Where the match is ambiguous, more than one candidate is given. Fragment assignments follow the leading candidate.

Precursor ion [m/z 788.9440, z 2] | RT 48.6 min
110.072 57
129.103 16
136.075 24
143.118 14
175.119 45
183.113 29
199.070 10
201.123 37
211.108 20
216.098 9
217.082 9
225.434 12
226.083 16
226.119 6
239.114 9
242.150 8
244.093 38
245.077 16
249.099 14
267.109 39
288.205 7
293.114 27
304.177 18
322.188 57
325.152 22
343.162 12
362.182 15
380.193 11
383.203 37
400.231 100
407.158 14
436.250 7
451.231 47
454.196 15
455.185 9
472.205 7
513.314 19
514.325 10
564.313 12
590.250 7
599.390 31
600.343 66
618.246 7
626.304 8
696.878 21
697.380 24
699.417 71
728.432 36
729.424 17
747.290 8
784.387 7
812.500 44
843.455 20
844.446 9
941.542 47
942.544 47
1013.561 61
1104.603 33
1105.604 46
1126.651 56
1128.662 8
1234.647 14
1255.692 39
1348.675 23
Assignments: y1 +R = 175.119; y2 +L = 288.205; y5 +PTL = 599.390; y6 +E = 728.432; y7 +D = 843.455; y9 +GI = 1013.561; y10 +L = 1126.651; y11 +E = 1255.692; y12²⁺ +H = 696.878; b3 +ALH = 322.188; b4 +E = 451.231; b5 +L = 564.313; b3-H2O = 304.177; internal-LHE-H2O = 362.182; internal-LHE = 380.193; imm H = 110.072; y12²⁺ isotope = 697.380
Possible sequences: {"ALHELGIDEPTLLR": 0.99}
Mods: none | Chemical formula: C70H117N19O22 | Matched intensity: 34% | Cleavages seen: 9 of 13 | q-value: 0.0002 | Protein: 6,7-dimethyl-8-ribityllumazine synthase (ribH, A0ABY6I2Q4) | Protein's organism: Streptomyces peucetius | Precursor neutral mass: 1575.873 Da
Apparently also in the isolation window: EVNEYEIVSIPGAR (2+), giving b3 = 343.162; y4 = 400.231; b4 = 472.205; y5 = 513.314; y7 = 699.417; y8 = 812.500; y9 = 941.542; y10 = 1104.603

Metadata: Source species: Streptomyces peucetius subsp. caesius. Protein cleavage by trypsin. Which instrument and fragmentation? Q Exactive HF and HCD.